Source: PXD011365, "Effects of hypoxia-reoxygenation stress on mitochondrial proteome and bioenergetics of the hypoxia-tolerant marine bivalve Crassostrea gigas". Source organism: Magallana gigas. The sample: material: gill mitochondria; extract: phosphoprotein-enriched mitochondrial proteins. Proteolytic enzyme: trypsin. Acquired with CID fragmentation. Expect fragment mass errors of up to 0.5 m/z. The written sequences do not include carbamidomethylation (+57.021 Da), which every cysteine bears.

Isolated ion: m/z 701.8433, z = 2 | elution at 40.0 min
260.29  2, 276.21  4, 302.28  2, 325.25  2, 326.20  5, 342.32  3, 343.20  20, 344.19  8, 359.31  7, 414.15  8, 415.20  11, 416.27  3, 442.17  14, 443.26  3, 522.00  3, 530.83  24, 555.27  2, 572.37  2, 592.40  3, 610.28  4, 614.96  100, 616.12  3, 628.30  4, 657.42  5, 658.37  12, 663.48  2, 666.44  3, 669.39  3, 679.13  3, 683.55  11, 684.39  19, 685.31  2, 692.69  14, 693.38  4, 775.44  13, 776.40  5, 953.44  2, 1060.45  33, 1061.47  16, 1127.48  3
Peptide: SSPAPSTPSSLDTR
Conf.: 0.90
Precursor mass error: -1.1 ppm | Intensity explained: 67% | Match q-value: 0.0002 | Measured neutral mass: 1401.672 Da | Stretches of unproven order: P3-A4, P5-T7, P8-D12, T13-R14
Fragment annotation: 276.21 -> y2; 325.25 -> b4-H2O; 326.20 -> b4-NH3; 343.20 -> b4; 530.83 -> y10++; 610.28 -> b7-H2O; 614.96 -> y12++; 628.30 -> b7; 658.37 -> y13++; 692.69 -> precursor-H2O++; 775.44 -> y7; 776.40 -> y7 isotope; 1060.45 -> y10; 1061.47 -> y10 isotope; 1127.48 -> b12